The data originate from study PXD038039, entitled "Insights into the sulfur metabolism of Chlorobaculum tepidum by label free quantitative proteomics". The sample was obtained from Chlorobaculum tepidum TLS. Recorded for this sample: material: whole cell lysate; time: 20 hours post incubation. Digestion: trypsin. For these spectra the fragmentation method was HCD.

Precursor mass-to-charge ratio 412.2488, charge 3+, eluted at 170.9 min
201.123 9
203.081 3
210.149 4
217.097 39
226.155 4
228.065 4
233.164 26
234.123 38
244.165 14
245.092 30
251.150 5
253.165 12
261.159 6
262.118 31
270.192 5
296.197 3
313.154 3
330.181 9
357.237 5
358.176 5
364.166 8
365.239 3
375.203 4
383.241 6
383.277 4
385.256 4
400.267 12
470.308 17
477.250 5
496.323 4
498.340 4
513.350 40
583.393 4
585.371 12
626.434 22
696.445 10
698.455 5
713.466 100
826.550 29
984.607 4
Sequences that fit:
  FNFLSLLRPK - 99%
PTMs: none | Chemical formula: C60H95N15O13 | Monoisotopic mass: 1233.7234 Da | Matched intensity: 75% | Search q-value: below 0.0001 | Source protein: Translocation and assembly module TamB C-terminal domain-containing protein (CT0208, Q8KFW2) | Location: 94-103 | Taxon: Chlorobaculum tepidum
Peak assignments: 244.17 [y2]; 400.27 [y3]; 513.35 [y4]; 626.43 [y5]; 713.47 [y6]; 357.24 [y6++]; 826.55 [y7]; 262.12 [b2]; 226.16 [y2-H2O]; 383.24 [y3-NH3]; 496.32 [y4-NH3]; 696.45 [y6-NH3]; 245.09 [b2-NH3]; 234.12 [a2]; 201.12 [int(LS)]; 233.16 [int(FL-CO)]; 261.16 [int(FL)]; 270.19 [int(LR)]; 375.20 [int(NFL)]; 383.28 [int(LLR)]; 470.31 [int(SLLR)]